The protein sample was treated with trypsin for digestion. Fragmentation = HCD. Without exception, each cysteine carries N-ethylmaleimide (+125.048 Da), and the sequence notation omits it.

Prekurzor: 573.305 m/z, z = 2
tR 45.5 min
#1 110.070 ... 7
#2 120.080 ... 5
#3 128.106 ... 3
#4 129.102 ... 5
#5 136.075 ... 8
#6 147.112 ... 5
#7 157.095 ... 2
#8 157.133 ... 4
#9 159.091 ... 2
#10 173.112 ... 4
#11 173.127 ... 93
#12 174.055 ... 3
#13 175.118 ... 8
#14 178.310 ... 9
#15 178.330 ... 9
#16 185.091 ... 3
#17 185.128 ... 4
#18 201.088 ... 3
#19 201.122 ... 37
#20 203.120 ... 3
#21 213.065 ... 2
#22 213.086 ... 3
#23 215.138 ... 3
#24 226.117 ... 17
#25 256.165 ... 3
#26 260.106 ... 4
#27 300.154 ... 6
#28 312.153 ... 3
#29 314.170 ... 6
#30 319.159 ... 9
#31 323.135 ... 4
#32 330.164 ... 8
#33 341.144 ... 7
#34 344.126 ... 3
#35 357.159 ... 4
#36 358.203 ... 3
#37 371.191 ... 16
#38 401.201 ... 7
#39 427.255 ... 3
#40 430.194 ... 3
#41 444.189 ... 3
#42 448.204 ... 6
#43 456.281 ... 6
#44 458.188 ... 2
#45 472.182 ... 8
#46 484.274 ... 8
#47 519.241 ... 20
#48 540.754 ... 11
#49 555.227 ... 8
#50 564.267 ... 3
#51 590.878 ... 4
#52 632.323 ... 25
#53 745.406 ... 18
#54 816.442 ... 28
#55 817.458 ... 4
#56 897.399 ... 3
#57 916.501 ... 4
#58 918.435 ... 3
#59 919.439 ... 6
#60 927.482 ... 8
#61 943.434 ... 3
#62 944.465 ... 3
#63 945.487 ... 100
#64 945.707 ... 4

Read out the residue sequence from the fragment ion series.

The precursor at m/z 573.305, charge 2+, has a neutral mass of 1144.595 Da.

Start at 19.018 (water plus a proton) and follow the y series from the C-terminus:
y1 147.112: +128.094 = K
y3 319.159: +172.047 = a gap, perhaps D + G
y4 448.204: +129.045 = E
y5 519.241: +71.037 = A
y6 632.323: +113.082 = L/I
y7 745.406: +113.083 = L/I
y8 816.442: +71.036 = A
y9 945.487: +129.045 = E
End of the y ladder to MH+: 200.12 = a gap, perhaps L/I + S, or T + V

b ions: N-terminus first, starting mass one proton (1.007):
b2 201.122: +200.115 = a gap, perhaps L/I + S, or T + V
b3 330.164: +129.042 = E
b4 401.201: +71.037 = A

So far the sequence reads (200.115 Da)EALLAE(172.047 Da)K, with masses in place of the unread parts. L stands for leucine or isoleucine, which have the same mass.

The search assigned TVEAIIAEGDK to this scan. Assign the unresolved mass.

- TV: calculated 200.116, observed 200.115
- GD: calculated 172.048, observed 172.047
The whole peptide comes to 1144.598 Da, against 1144.595 measured.

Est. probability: 99%
Fragment assignments: 147.112 (y1+) | 319.159 (y3+) | 448.204 (y4+) | 519.241 (y5+) | 632.323 (y6+) | 745.406 (y7+) | 816.442 (y8+) | 945.487 (y9+) | 201.122 (b2+) | 330.164 (b3+) | 401.201 (b4+) | 129.102 (y1-H2O+) | 430.194 (y4-H2O+) | 927.482 (y9-H2O+) | 312.153 (b3-H2O+) | 173.127 (a2+) | 157.133 (internal AI-CO) | 185.128 (internal AI) | 201.088 (internal EA) | 300.154 (internal VEA) | 314.170 (internal EAI) | 371.191 (internal IAEG) | 427.255 (internal EAII)